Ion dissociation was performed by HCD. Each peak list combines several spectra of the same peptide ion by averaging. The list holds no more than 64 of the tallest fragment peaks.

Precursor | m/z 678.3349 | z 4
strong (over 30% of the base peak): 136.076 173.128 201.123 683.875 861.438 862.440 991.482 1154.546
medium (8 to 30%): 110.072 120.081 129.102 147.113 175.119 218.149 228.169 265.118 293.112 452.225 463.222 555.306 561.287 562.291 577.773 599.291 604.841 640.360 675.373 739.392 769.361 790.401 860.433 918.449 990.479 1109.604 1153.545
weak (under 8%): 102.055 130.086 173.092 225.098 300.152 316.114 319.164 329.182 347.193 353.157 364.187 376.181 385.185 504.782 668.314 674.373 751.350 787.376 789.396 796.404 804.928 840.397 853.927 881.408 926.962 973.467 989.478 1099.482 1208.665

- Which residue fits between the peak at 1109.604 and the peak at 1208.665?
  The residue mass of valine (V) is 99.068, which matches the gap of 99.061.

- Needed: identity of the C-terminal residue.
  The residue is arginine (R).

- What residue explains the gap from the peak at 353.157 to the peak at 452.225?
  The observed gap, 99.068, agrees with the residue mass of valine (V), 99.068.

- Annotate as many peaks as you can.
  102.055,imm(E)
110.072,imm(H)
120.081,imm(F)
175.119,y_1
225.098,b_2
300.152,b_5²⁺
316.114,AED internal
353.157,b_3
385.185,b_7-H2O²⁺
452.225,b_4
504.782,y_8²⁺
555.306,y_9²⁺
599.291,b_5
604.841,y_10²⁺
640.360,y_11²⁺
668.314,b_6-H2O
683.875,y_12²⁺
739.392,y_13-NH3²⁺
769.361,b_7-H2O
787.376,b_7
804.928,y_14²⁺
840.397,b_8-H2O
853.927,y_15-NH3²⁺
862.440,y_15²⁺
918.449,y_16-NH3²⁺
926.962,y_16²⁺
1109.604,y_9
1208.665,y_10

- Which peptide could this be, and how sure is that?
  HSQVFSTAEDNQSAVTIH[Carbamidomethyl]VLQGER
Assignment confidence: very likely
Alternatives: HSQVFSTAEDNQSAVTIHVLQGE[Carbamidomethyl]R (long shot)
The fragments leave the site open.